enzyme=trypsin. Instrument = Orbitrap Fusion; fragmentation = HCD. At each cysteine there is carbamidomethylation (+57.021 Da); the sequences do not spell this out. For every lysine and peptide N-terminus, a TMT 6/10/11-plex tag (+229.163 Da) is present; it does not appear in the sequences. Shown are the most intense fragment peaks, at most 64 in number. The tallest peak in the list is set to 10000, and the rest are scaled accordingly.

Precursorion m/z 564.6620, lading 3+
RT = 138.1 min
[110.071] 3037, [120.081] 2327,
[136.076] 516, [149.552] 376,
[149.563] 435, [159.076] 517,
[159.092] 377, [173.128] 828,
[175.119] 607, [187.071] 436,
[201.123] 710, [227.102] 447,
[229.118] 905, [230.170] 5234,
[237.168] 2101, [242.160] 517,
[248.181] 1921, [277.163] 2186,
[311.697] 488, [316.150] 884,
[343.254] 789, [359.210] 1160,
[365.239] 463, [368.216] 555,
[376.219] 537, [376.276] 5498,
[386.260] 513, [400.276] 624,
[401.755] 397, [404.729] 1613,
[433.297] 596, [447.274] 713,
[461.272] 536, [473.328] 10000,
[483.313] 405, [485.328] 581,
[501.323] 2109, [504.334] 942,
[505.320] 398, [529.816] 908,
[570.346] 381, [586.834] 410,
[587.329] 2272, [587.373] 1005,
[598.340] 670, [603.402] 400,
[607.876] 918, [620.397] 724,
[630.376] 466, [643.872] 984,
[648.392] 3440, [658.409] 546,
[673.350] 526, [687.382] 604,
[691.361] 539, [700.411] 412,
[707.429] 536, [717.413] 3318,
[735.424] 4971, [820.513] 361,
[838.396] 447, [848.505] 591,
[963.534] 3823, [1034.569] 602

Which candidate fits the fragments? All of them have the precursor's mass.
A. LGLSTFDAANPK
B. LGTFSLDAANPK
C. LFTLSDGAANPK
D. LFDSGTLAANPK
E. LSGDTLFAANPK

Option B.

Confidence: very strong
Interpreted peaks:
m/z 120.081: F immonium
m/z 159.076: int. GT
m/z 173.128: int. SL-CO
m/z 187.071: int. DA
m/z 201.123: int. SL
m/z 229.118: int. LD
m/z 230.170: intact tag
m/z 237.168: y2 2+
m/z 316.150: int. SLD
m/z 343.254: b1
m/z 376.276: y1
m/z 400.276: b2
m/z 473.328: y2
m/z 483.313: b3-H2O
m/z 501.323: b3
m/z 570.346: y3-NH3
m/z 587.329: y9-H2O 2+
m/z 587.373: y3
m/z 620.397: a4
m/z 630.376: b4-H2O
m/z 648.392: b4
m/z 658.409: y4
m/z 707.429: a5
m/z 717.413: b5-H2O
m/z 735.424: b5
m/z 820.513: a6
m/z 848.505: b6
m/z 963.534: b7
m/z 1034.569: b8